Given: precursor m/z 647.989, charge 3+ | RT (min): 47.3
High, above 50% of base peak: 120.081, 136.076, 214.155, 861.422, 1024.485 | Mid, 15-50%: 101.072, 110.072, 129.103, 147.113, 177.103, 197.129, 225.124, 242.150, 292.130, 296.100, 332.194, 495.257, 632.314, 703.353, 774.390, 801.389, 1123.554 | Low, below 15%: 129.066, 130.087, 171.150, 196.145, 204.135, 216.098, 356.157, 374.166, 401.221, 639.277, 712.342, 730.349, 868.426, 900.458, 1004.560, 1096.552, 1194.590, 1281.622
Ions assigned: a1 at 101.072, imm. H at 110.072, imm. F at 120.081, internal GA at 129.066, y1-H2O at 129.103, y1-NH3 at 130.087, imm. Y at 136.076, y1 at 147.113, y2 at 204.135, a2 at 214.155, internal SGA at 216.098, b2-NH3 at 225.124, b2 at 242.150, internal GFS at 292.130, y4 at 332.194, y5 at 495.257, y6 at 632.314, y7 at 703.353, b8-H2O at 730.349, y8 at 774.390, b9-H2O at 801.389, y9 at 861.422, b10-H2O at 900.458, y10 at 1024.485, y11 at 1123.554, y12 at 1194.590, y13 at 1281.622
Candidate: QLGFSGASAVYSAAHYGAGK
Posterior probability: 0.99
Other candidates: none
Modifications: none; Calculated monoisotopic mass: 1940.9381 Da; Protein: Deleted in malignant brain tumors 1 protein-like isoform X1 (LOC116287703, A0A6P8H1H4); Protein positions: 463-482; Order taken from the database: Q1-L2, G3-A7, G17-A18

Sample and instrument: Sample source (organism): Actinia fragacea. Recorded for this sample: extract: SDT buffer protein extract, trypsin digest. The enzyme used for digestion was trypsin. Mass spectrometer: Q Exactive HF. Fragmentation method: HCD.